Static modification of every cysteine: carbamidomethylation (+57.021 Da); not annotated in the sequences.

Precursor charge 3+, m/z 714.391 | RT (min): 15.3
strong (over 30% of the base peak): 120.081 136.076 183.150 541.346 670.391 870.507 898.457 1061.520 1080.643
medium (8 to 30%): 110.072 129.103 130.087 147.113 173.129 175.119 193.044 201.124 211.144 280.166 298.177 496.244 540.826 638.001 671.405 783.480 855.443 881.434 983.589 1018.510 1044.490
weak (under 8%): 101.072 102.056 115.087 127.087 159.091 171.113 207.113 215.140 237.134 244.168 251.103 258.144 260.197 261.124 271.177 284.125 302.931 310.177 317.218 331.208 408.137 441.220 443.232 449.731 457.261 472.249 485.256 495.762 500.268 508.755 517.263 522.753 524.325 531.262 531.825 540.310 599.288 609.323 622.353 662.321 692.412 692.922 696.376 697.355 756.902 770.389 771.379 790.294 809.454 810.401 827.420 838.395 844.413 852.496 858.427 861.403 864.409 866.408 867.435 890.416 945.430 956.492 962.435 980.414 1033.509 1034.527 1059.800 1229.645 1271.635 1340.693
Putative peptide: VTFHNK[+43.0058]GAYPLSIEPIGVR, 0.60; alternatively [+43.0058]-VTFHNKGAYPLSIEPIGVR, 0.35
Protein match: Ceruloplasmin (CP, P00450)
Protein's organism: Homo sapiens
Precursor neutral mass: 2140.151 Da
Matched peaks (top candidate): 175.119 -> y1, 331.208 -> y3, 541.346 -> y5, 271.177 -> y5^2, 670.391 -> y6, 783.480 -> y7, 870.507 -> y8, 983.589 -> y9, 1080.643 -> y10, 540.826 -> y10^2, 622.353 -> y11^2, 201.124 -> b2, 485.256 -> b4, 599.288 -> b5, 770.389 -> b6, 827.420 -> b7, 898.457 -> b8, 449.731 -> b8^2, 1061.520 -> b9, 531.262 -> b9^2, 524.325 -> y5-NH3, 852.496 -> y8-H2O, 531.825 -> y10-H2O^2, 810.401 -> b7-NH3, 881.434 -> b8-NH3, 441.220 -> b8-NH3^2, 1044.490 -> b9-NH3, 522.753 -> b9-NH3^2, 1340.693 -> b12-H2O, 173.129 -> a2, 171.113 -> internal IG, 183.150 -> internal PL-CO, 211.144 -> internal PL, 261.124 -> internal YP, 280.166 -> internal PLS-H2O, 298.177 -> internal PLS, 102.056 -> imm. E, 110.072 -> imm. H, 120.081 -> imm. F, 136.076 -> imm. Y

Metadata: The sample originates from Homo sapiens. For digestion, trypsin was used. Fragmentation used: HCD.